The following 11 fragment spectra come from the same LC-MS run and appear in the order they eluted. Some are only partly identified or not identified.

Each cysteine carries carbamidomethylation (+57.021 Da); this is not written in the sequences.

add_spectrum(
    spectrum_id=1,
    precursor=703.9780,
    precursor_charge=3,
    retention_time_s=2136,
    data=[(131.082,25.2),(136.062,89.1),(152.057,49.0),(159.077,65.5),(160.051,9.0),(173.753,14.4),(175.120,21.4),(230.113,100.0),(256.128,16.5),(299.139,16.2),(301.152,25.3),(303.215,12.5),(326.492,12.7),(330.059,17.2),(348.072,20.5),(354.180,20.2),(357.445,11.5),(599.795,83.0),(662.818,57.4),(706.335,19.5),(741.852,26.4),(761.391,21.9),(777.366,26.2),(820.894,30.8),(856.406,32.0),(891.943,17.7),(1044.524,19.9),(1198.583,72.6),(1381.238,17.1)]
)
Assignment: SAAAASAASGS(ph)PGPGEGSAGGEKR
Conf.: strong
Also possible: SAAAASAAS(ph)GSPGPGEGSAGGEKR (very weak)
Fragment ions, assuming the first: 175.120 [y1], 303.215 [y2], 761.391 [y8], 1044.524 [y11], 1198.583 [y13], 599.795 [y13++], 159.077 [b2], 230.113 [b3], 301.152 [b4], 662.818 [y15-H3PO4++], 706.335 [y16-H3PO4++], 741.852 [y17-H3PO4++], 777.366 [y18-H3PO4++], 820.894 [y19-H3PO4++], 856.406 [y20-H3PO4++], 354.180 [b5-H2O], 131.082 [a2]

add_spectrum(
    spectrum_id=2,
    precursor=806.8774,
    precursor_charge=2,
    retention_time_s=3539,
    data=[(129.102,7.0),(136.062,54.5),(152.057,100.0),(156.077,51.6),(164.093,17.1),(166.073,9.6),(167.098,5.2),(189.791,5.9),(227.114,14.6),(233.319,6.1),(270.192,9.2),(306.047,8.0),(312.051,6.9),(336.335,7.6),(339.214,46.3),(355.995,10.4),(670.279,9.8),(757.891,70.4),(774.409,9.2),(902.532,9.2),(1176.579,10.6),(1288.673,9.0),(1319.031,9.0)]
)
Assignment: RLS(ph)PAPQLGPSSDAH
Conf.: strong
Fragment ions: 156.077 [y1], 227.114 [y2], 670.279 [y7], 1176.579 [y12], 270.192 [b2], 339.214 [b3-H3PO4], 902.532 [b9-H3PO4], 1288.673 [b13-H3PO4], 757.891 [p-H3PO4++]

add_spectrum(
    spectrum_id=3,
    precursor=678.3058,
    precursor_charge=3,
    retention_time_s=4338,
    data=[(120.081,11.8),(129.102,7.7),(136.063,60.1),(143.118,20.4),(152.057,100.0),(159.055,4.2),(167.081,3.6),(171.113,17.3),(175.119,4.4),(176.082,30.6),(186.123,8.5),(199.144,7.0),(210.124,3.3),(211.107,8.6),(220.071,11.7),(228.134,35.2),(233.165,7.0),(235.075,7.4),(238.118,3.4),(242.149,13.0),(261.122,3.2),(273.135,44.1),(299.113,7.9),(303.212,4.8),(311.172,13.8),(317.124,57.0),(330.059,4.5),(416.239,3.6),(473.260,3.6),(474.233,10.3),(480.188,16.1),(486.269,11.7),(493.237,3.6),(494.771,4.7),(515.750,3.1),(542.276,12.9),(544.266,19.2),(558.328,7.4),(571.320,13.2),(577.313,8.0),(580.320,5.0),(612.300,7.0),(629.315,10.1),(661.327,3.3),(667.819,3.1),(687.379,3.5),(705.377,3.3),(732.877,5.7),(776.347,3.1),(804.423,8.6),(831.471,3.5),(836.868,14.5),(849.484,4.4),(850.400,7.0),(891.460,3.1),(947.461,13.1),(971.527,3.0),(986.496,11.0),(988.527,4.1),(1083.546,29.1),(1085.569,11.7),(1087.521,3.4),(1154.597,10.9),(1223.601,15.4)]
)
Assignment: M(ox)SMTGAGKS(ph)PPSVQSLAMR selected as M+1
Conf.: weak
Fragment ions: 175.119 [y1], 577.313 [y5], 705.377 [y6], 891.460 [y8], 988.527 [y9], 494.771 [y9++], 1085.569 [y10], 235.075 [b2], 473.260 [y4-NH3], 1154.597 [y11-H3PO4]

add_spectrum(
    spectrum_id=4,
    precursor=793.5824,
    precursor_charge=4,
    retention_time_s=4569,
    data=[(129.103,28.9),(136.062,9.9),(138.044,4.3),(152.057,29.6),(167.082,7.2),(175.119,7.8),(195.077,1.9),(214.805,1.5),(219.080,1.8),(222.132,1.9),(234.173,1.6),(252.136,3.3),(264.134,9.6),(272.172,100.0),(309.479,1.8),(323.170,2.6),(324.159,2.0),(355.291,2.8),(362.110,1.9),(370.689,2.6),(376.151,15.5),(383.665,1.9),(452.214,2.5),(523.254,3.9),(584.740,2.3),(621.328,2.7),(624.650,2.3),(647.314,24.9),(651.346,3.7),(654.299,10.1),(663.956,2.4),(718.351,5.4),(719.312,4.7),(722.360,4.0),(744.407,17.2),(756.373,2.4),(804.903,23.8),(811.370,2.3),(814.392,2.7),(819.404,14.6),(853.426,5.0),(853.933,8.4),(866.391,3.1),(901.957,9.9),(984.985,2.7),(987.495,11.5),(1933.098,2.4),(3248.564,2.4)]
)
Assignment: AAKPGPAEAPS(ph)PTAS(ph)PSGDAS(ph)PPATAPYDPR
Conf.: very weak
Also possible: AAKPGPAEAPS(ph)PTASPS(ph)GDAS(ph)PPATAPYDPR (very weak)
Fragment ions, assuming the first: 175.119 [y1], 272.172 [y2], 647.314 [y5], 324.159 [y5++], 718.351 [y6], 819.404 [y7], 987.495 [y9], 719.312 [y13++], 252.136 [internal PGP], 323.170 [internal PGPA], 362.110 [internal PS(ph)P], 376.151 [internal PYD], 452.214 [internal PGPAE], 523.254 [internal PGPAEA]

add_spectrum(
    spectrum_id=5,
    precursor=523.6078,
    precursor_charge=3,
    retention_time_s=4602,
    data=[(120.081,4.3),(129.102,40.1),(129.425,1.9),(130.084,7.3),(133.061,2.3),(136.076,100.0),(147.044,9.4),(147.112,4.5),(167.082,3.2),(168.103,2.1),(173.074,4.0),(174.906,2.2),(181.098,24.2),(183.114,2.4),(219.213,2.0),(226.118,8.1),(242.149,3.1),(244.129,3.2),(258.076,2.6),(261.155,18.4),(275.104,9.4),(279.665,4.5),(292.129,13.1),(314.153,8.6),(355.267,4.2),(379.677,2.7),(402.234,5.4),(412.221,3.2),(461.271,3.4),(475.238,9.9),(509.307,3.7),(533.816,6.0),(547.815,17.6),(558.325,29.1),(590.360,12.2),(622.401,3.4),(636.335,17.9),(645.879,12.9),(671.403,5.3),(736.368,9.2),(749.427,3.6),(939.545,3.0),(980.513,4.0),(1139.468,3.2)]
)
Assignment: YQLS(ph)PTKLPSINK
Conf.: moderate
Also possible: YQLSPT(ph)KLPSINK (very weak)
Fragment ions, assuming the first: 147.112 [y1], 261.155 [y2], 461.271 [y4], 558.325 [y5], 279.665 [y5++], 671.403 [y6], 292.129 [b2], 129.102 [y1-H2O], 130.084 [y1-NH3], 244.129 [y2-NH3], 533.816 [y10-H3PO4++], 590.360 [y11-H3PO4++], 275.104 [b2-NH3], 242.149 [internal QL], 412.221 [internal PSIN], 136.076 [imm Y]

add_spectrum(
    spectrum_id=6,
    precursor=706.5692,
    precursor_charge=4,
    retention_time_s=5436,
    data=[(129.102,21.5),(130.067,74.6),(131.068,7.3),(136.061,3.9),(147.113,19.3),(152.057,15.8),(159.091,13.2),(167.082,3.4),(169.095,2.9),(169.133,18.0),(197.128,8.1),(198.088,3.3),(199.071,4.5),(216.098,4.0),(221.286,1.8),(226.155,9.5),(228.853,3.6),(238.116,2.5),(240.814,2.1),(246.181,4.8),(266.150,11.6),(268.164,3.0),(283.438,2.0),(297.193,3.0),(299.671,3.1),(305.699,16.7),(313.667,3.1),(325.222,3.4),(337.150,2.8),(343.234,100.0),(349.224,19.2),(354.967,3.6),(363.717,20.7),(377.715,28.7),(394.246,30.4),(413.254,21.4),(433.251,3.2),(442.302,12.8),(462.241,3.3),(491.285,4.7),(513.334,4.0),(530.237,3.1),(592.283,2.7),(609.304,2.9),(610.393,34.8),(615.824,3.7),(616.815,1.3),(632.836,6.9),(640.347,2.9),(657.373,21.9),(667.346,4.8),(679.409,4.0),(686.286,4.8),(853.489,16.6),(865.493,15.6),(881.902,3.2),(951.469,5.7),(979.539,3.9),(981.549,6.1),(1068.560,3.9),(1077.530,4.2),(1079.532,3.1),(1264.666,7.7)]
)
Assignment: KPPAPPS(ph)PVQSQS(ph)PSTNWS(ph)PAVPVK
Conf.: strong
Also possible: KPPAPPS(ph)PVQS(ph)QSPSTNWS(ph)PAVPVK (very weak)
Fragment ions, assuming the first: 147.113 [y1], 246.181 [y2], 343.234 [y3], 442.302 [y4], 513.334 [y5], 610.393 [y6], 305.699 [y6++], 226.155 [b2], 394.246 [b4], 951.469 [b9], 1079.532 [b10], 129.102 [y1-H2O], 325.222 [y3-H2O], 679.409 [y7-H3PO4], 865.493 [y8-H3PO4], 433.251 [y8-H3PO4++], 979.539 [y9-H3PO4], 1264.666 [y12-H3PO4], 632.836 [y12-H3PO4++], 657.373 [b7-H3PO4], 377.715 [b8-H3PO4++], 853.489 [b9-H3PO4], 981.549 [b10-H3PO4], 169.133 [internal PV-CO], 197.128 [internal PV], 198.088 [internal QS-H2O], 216.098 [internal QS], 266.150 [internal PPA], 268.164 [internal PAV], 686.286 [internal PPS(ph)PVQ], 159.091 [imm W]

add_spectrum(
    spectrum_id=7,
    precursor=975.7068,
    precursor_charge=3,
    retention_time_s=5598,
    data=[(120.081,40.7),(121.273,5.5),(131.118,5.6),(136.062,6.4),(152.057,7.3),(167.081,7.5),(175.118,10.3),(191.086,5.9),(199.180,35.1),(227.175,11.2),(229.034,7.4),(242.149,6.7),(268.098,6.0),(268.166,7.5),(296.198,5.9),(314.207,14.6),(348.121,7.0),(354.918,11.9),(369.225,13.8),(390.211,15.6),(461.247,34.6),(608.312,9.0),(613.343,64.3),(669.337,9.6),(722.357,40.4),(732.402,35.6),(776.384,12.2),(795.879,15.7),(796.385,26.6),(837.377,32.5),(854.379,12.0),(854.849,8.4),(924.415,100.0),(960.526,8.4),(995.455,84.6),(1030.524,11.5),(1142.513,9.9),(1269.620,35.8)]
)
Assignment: LISMETSSSSDDSCDS(ph)FASDNFANTR selected as M+1
Conf.: very weak
Also possible: LISMETSSSSDDS(ph)CDSFASDNFANTR selected as M+1 (very weak); LISMETS(ph)SSSDDSCDSFASDNFANTR selected as M+1 (very weak); LISMETSS(ph)SSDDSCDSFASDNFANTR selected as M+1 (very weak)
Fragment ions, assuming the first: 175.118 [y1], 390.211 [y3], 461.247 [y4], 608.312 [y5], 722.357 [y6], 837.377 [y7], 924.415 [y8], 995.455 [y9], 1142.513 [y10], 227.175 [b2], 314.207 [b3], 296.198 [b3-H2O], 199.180 [a2], 348.121 [internal SME], 120.081 [imm F]

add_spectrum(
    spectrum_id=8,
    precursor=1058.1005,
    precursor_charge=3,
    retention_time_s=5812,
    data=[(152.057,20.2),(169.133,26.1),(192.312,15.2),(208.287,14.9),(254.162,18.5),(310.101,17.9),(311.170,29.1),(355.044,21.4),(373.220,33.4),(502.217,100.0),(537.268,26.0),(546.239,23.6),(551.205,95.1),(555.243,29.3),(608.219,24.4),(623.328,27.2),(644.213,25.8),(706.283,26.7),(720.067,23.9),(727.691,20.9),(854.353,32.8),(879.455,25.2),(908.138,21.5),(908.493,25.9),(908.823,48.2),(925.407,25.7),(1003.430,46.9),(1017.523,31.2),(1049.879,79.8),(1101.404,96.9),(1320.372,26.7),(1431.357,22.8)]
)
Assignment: HGGS(ph)PQPLATT(ph)PLSQEPVNPPS(ph)EAS(ph)PTR
Conf.: moderate
Also possible: HGGS(ph)PQPLAT(ph)TPLSQEPVNPPS(ph)EAS(ph)PTR (very weak); HGGS(ph)PQPLATTPLS(ph)QEPVNPPS(ph)EAS(ph)PTR (very weak)
Fragment ions, assuming the first: 373.220 [y3], 1101.404 [y9], 551.205 [y9++], 608.219 [y10++], 706.283 [y12++], 644.213 [b6], 854.353 [b8], 925.407 [b9], 1003.430 [y9-H3PO4], 502.217 [y9-H3PO4++], 546.239 [b6-H3PO4], 555.243 [b11-H3PO4++], 311.170 [internal PVN]

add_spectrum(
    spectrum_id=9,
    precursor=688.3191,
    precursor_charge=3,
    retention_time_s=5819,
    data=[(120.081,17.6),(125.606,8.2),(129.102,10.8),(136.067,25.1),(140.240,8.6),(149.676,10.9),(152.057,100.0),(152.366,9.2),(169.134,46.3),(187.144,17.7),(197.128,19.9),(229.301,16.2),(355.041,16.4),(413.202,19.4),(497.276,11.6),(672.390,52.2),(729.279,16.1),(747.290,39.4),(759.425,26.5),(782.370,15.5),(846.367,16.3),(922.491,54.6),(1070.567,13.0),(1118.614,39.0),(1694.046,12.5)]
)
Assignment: S(ph)LSM(ox)DSQVPVYSPSIDLK selected as M+1
Conf.: weak
Also possible: SLSM(ox)DS(ph)QVPVYSPSIDLK selected as M+1 (very weak); SLS(ph)M(ox)DSQVPVYSPSIDLK selected as M+1 (very weak)
Fragment ions, assuming the first: 672.390 [y6], 759.425 [y7], 922.491 [y8], 1118.614 [y10], 129.102 [y1-H2O], 747.290 [b7-H3PO4], 846.367 [b8-H3PO4], 413.202 [internal PSID]

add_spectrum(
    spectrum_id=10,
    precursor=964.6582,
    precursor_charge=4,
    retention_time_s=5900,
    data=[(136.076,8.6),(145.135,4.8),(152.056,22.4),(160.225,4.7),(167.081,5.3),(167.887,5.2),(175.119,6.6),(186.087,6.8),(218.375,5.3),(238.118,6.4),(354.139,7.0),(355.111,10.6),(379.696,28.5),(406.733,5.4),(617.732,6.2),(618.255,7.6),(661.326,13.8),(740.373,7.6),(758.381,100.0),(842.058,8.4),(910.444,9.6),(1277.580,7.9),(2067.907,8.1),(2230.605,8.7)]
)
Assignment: unassigned

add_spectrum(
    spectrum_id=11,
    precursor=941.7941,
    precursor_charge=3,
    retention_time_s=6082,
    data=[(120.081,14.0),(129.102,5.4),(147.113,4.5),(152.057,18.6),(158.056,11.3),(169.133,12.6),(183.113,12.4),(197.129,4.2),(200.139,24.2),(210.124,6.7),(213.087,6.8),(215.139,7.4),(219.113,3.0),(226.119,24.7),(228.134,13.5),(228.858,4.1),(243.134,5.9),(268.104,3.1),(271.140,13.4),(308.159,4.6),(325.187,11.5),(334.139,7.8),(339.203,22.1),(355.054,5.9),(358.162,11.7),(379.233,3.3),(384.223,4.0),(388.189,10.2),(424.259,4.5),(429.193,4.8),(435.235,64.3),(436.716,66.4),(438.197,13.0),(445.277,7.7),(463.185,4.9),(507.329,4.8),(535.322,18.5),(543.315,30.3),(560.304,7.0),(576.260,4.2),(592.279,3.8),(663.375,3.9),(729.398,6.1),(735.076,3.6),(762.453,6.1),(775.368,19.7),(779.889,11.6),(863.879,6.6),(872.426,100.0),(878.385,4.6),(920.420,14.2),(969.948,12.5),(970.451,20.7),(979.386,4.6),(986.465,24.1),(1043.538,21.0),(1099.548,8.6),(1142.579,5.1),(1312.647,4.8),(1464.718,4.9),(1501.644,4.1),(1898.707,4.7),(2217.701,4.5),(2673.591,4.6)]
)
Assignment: QVPVPQLPVQSATS(ph)PDLNPPQDPYR
Conf.: moderate
Also possible: QVPVPQLPVQSAT(ph)SPDLNPPQDPYR (very weak); QVPVPQLPVQS(ph)ATSPDLNPPQDPYR (very weak)
Fragment ions, assuming the first: 435.235 [y3], 775.368 [y6], 388.189 [y6++], 872.426 [y7], 436.716 [y7++], 986.465 [y8], 1099.548 [y9], 228.134 [b2], 325.187 [b3], 424.259 [b4], 762.453 [b7], 210.124 [b2-H2O], 308.159 [b3-NH3], 200.139 [a2], 169.133 [internal VP-CO], 197.129 [internal VP], 213.087 [internal PD], 226.119 [internal PQ], 339.203 [internal PQL], 438.197 [internal PPQD], 535.322 [internal PVPQL]

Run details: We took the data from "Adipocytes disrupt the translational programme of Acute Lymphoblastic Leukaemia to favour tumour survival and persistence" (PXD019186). Sample source (organism): Homo sapiens. Nalm-6 cells isolated from co-culture, lysed in urea buffer, reduced, alkylated and trypsin digested; desalted on Oasis HLB, phosphopeptides enriched with TiO2; nanoLC (EASY-Spray C18) Q Exactive Plus, data-dependent top-15 HCD. Sample details: strain: Nalm-6; material: leukaemia cells isolated from co-culture; health: acute lymphoblastic leukaemia; medium: RPMI 1640 with 10% FBS; extract: phosphopeptides (TiO2 enrichment). The peptides result from digestion with trypsin.